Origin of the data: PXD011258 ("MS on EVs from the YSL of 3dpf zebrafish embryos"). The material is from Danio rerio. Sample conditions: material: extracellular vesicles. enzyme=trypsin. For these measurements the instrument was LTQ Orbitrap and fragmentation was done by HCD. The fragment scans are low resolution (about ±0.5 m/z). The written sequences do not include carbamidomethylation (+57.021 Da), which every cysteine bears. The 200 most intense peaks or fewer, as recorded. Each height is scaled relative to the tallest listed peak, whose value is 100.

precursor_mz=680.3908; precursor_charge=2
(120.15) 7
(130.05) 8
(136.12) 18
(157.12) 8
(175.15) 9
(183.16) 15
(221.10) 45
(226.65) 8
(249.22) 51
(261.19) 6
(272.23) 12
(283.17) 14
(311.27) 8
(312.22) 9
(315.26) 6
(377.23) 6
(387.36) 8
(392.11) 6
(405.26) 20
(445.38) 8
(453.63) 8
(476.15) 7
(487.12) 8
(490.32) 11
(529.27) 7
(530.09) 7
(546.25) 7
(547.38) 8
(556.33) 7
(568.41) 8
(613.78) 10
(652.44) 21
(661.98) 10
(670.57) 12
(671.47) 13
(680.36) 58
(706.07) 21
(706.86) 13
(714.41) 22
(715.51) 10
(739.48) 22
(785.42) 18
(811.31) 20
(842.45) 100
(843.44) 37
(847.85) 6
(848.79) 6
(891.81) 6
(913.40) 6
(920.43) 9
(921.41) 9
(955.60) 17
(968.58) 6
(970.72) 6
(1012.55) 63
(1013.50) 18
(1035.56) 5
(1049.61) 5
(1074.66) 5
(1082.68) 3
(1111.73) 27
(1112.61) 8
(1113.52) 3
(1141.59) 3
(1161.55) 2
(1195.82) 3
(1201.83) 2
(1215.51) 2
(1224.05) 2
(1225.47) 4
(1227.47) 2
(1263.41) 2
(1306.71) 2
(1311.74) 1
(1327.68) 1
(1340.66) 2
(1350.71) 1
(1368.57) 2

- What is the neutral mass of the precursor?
  Applying (m/z − 1.00728) × 2 yields 1358.767 Da.

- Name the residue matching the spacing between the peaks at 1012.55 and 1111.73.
  With a residue mass of 99.07, valine (V) matches the gap of 99.18.

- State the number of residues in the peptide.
  14 amino acid residues.

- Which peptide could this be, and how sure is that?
  1. TFVGIGAGNVAVVR - 99%

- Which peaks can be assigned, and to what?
  m/z 120.15: immonium F
m/z 157.12: y1-H2O
m/z 175.15: y1
m/z 221.10: a2
m/z 249.22: b2
m/z 377.23: a4
m/z 387.36: b4-H2O
m/z 405.26: b4
m/z 490.32: a5
m/z 547.38: a6
m/z 556.33: y12^2+
m/z 671.47: p-H2O^2+
m/z 714.41: y7
m/z 715.51: y7 M+1
m/z 785.42: y8
m/z 842.45: y9
m/z 843.44: y9 M+1
m/z 955.60: y10
m/z 1012.55: y11
m/z 1013.50: y11 M+1
m/z 1111.73: y12
m/z 1112.61: y12 M+1

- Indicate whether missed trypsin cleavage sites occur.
  No missed sites.